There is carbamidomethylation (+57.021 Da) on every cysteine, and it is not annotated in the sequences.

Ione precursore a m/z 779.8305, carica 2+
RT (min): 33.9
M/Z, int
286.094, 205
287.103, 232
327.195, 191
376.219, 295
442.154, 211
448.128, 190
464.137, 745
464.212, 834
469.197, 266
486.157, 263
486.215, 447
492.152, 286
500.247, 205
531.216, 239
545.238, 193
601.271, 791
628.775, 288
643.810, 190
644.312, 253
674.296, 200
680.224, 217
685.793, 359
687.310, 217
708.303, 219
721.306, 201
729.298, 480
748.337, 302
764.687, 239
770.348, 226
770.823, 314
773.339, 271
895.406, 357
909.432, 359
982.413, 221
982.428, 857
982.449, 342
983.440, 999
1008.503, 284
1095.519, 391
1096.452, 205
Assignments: 464.212 = y4, 601.271 = y5 +H, 748.337 = y6 +F, 895.406 = y7 +F, 982.428 = y8 +S, 1095.519 = y9 +I, 685.793 = y11++ +DC, 729.298 = y12++ +S, 464.137 = b4, 770.823 = prec-H2O++, 983.440 = y8 isotope
Candidate sequences: {"TSDCISFFHGMEK": "confident"}
Modified residues: only the fixed ones
Calculated monoisotopic mass: 1557.6592 Da
Error: -8.2 ppm
Backbone bonds with an ion: 8 of 12
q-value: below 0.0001

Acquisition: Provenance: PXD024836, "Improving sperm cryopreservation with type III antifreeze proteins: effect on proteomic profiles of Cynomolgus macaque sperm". The sample: organism: Macaca fascicularis; material: sperm. Digestion protease: trypsin. Acquisition instrument: timsTOF Pro.